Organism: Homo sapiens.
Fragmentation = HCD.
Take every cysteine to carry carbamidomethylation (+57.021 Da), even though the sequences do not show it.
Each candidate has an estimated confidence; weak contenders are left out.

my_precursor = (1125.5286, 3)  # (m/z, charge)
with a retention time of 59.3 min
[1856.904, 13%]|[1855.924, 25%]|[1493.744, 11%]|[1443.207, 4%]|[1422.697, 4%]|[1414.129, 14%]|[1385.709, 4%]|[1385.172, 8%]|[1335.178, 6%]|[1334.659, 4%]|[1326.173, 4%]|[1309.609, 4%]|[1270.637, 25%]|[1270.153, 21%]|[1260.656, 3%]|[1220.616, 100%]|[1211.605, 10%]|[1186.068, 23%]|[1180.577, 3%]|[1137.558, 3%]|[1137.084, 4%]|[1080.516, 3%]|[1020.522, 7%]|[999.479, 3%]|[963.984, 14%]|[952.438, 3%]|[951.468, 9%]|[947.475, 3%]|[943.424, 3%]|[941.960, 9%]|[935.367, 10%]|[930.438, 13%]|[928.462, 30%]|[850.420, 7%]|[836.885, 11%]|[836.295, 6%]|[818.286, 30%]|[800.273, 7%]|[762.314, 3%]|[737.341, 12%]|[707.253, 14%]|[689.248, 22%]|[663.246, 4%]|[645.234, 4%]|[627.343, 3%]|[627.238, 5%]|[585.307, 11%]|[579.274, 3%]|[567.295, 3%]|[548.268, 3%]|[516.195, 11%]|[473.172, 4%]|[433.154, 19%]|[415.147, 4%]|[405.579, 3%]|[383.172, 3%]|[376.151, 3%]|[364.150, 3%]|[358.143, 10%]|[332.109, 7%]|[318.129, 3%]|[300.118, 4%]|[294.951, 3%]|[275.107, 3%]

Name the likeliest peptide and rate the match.
* [Acetyl]-MTTDDTEVPAMTLAPGHAALETQTLSAETSSR, probability 0.99

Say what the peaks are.
y(5) at 579.274; y(7) at 737.341; y(8) at 850.420; y(9) at 951.468; y(11) at 1180.577; y(12) at 1309.609; y(13) at 1422.697; y(14) at 1493.744; y(18) at 1855.924; y(18)^2 at 928.462; y(19)^2 at 963.984; y(20)^2 at 1020.522; y(24)^2 at 1220.616; y(25)^2 at 1270.153; y(26)^2 at 1334.659; y(27)^2 at 1385.172; b(2) at 275.107; b(3) at 376.151; b(6) at 707.253; b(7) at 836.295; b(8) at 935.367; y(24)-H2O^2 at 1211.605; y(26)-NH3^2 at 1326.173; b(3)-H2O at 358.143; b(4)-H2O at 473.172; b(6)-H2O at 689.248; b(7)-H2O at 818.286; int. TTD-H2O at 300.118; int. TTD at 318.129; int. TDD at 332.109; int. TTDD at 433.154; int. PAMTLA at 585.307

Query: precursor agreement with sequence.
The deviation from the calculated m/z of 1125.5291 is -0.4 ppm.

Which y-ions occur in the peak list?
y5, y7, y8, y9, y11, y12, y13, y14, y18, y19, y20, y24, y25, y26 and y27.

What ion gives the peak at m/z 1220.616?
m/z 1220.616, ion y(24)^2, the last 24 residues (PAMTLAPGHAALETQTLSAETSSR), charge 2+.

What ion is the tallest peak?
m/z 1220.616 is assigned as y(24)^2, that is, the last 24 residues (PAMTLAPGHAALETQTLSAETSSR), charge 2+.